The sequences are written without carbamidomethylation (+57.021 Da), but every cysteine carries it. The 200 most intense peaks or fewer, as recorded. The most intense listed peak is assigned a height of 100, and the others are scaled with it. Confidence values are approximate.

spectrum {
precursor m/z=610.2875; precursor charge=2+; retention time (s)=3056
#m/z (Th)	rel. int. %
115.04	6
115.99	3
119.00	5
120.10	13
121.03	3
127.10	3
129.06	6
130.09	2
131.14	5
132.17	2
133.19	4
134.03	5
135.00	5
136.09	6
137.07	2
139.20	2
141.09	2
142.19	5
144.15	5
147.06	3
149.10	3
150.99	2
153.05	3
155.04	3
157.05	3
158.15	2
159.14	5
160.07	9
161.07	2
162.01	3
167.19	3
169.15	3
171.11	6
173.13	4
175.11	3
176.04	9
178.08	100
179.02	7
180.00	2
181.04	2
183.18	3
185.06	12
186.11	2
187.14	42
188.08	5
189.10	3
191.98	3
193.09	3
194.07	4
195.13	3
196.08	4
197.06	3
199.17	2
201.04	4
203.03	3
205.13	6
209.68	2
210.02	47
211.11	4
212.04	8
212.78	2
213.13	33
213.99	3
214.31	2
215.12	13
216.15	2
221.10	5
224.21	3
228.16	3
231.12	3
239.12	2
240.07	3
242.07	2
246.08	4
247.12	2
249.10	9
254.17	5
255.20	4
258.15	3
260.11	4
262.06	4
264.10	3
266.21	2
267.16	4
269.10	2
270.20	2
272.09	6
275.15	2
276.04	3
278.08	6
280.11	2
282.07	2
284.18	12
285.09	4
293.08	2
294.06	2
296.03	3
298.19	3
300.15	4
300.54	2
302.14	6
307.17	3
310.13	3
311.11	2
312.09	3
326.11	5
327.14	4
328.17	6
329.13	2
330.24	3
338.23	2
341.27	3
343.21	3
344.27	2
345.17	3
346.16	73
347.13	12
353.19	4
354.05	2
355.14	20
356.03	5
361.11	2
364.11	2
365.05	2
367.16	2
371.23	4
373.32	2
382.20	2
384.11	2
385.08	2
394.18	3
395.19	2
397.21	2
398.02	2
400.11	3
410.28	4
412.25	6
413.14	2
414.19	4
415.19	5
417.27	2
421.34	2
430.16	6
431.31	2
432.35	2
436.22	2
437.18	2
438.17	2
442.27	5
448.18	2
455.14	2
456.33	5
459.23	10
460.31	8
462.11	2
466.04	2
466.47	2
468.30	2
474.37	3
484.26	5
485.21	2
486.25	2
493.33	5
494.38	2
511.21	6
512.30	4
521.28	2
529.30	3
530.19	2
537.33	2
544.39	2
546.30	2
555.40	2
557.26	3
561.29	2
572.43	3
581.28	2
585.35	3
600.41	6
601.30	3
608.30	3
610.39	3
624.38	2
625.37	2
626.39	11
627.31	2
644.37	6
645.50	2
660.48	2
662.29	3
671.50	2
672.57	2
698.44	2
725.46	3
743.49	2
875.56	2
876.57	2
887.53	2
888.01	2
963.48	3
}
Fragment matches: [(134.03, "y1 +D"), (249.10, "y2 +D"), (346.16, "y3 +P"), (459.23, "y4 +L"), (215.12, "b2 +DV"), (302.14, "b3 +S"), (662.29, "b7"), (284.18, "b3-H2O"), (355.14, "b4-H2O"), (187.14, "a2"), (345.17, "a4"), (356.03, "b4-H2O iso1")]
Match: DVSASTTVLPDD [0.99]
PTMs: none; Error: -0.9 ppm; Explained intensity: 20%; Backbone bonds with an ion: 7 of 11; Neutral mass: 1218.560 Da; Termini: one end was not made by the enzyme; Stretches of unproven order: D1-V2, A4-T7

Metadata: For digestion, trypsin was used. Fragment ions were generated by HCD. Fragment masses are of low resolution, good to about 0.5 m/z.